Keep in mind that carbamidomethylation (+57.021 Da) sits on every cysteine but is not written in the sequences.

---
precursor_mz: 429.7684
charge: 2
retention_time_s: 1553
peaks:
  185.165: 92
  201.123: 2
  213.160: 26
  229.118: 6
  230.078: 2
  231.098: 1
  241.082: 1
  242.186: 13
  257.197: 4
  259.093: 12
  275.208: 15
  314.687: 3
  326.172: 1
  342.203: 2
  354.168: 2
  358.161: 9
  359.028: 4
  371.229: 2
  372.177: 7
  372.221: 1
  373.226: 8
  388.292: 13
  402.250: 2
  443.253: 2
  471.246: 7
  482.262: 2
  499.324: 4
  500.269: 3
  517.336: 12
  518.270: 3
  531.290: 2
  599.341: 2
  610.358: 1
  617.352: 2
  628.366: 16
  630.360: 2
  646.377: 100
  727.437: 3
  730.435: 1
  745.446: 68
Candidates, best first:
- IVEELKK, 0.75
Precursor neutral mass: 857.522 Da
Annotated peaks:
a2	185.165
int. VE-CO	201.123
b2	213.160
int. VE	229.118
int. EE-CO	231.098
int. EE-H2O	241.082
int. LK	242.186
y2-H2O	257.197
int. EE	259.093
y2	275.208
y5-H2O++	314.687
b3	342.203
int. EEL-H2O	354.168
int. VEE	358.161
int. ELK	371.229
int. EEL	372.177
y6++	373.226
y3	388.292
a4	443.253
b4	471.246
y4-H2O	499.324
int. EELK	500.269
y4	517.336
y5-H2O	628.366
y5	646.377
y6-H2O	727.437
y6	745.446

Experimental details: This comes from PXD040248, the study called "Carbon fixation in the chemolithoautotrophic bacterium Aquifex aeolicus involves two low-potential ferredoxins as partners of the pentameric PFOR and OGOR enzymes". Organism: Aquifex aeolicus. Sample conditions: strain: VF5; material: cells; medium: SME mineral medium with thiosulfate under H2/CO2; time: late exponential phase; extract: total protein extract (5% SDS), S-Trap digestion. Enzyme used for proteolysis: trypsin. Acquisition: HCD on Q Exactive.